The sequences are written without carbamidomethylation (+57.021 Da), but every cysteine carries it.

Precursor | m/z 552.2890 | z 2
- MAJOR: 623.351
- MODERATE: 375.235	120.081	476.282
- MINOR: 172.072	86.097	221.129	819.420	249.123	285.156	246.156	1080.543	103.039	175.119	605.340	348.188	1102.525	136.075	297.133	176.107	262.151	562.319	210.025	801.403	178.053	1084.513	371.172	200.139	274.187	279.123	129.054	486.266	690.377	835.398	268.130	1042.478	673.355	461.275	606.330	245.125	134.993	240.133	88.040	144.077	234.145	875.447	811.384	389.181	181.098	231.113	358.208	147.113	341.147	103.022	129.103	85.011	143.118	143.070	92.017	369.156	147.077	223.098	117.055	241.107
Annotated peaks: 86.10 -> immonium L/I, 129.10 -> y1-18, 144.08 -> a2, 147.11 -> y1, 172.07 -> b2, 234.15 -> y2, 268.13 -> b3-17, 285.16 -> b3, 348.19 -> y3, 461.28 -> y4, 486.27 -> y9-18^2+, 562.32 -> y5, 673.36 -> y6-17, 690.38 -> y6, 801.40 -> y7-18, 819.42 -> y7
Peptide candidates: {"NGIEQTINSK": "99%"}
PTMs: none; Backbone bonds with an ion: 8 of 9; Taxon: Saccharomyces cerevisiae; Measured neutral mass: 1102.563 Da; Stretches of unproven order: N1-G2

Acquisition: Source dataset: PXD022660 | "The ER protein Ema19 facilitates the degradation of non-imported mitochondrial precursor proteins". Organisms in this study: Chlamydomonas reinhardtii and Saccharomyces cerevisiae. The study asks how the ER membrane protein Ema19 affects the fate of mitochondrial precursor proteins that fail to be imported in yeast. Recorded for this sample: material: cell lysate; medium: full medium with 2% glucose; extract: GFP-Trap co-immunoprecipitation, on-bead tryptic digest. The enzyme used for digestion was trypsin. Recorded on Q Exactive HF. Note that fragments of known charge are reported as if singly charged.